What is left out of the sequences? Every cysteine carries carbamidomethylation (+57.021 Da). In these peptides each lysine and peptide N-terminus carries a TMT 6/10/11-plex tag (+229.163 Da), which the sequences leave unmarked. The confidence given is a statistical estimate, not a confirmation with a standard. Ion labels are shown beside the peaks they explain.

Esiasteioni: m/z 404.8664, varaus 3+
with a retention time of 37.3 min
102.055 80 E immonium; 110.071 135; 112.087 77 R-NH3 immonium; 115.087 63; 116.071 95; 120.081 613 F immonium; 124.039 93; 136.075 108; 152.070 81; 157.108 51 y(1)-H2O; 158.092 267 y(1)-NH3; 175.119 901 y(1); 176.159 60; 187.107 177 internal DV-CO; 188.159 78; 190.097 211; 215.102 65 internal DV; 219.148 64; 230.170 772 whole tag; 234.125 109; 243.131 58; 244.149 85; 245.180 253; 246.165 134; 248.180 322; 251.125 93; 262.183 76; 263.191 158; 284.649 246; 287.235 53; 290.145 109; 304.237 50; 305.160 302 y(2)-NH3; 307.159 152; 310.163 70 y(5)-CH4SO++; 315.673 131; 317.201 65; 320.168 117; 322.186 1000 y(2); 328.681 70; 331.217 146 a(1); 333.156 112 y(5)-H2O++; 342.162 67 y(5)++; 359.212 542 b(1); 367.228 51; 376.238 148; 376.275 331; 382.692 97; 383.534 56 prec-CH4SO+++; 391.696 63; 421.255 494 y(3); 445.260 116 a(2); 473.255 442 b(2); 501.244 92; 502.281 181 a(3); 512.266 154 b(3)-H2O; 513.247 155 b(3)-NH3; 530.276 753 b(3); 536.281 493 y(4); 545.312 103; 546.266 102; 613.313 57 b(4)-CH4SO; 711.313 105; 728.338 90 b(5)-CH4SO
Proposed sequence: ENGM[+15.9949]DVFR, 0.99
Elemental formula: C48[13C]4H82N13[15N]O17S; Precursor error: -2.8 ppm; Share of listed intensity explained: 65%; Bonds covered: 7 of 7; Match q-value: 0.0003; Measured neutral mass: 1211.577 Da; Order not shown by the fragments: none

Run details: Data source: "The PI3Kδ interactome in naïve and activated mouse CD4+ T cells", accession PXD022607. Organism: Mus musculus. Sample conditions: material: CD4+ T cell blasts; extract: streptavidin affinity purification; mixed: p110δ-AviTag vs control pull-down, unstimulated vs TCR-stimulated. Protease for the digest: trypsin. Which instrument and fragmentation? Q Exactive Plus and HCD.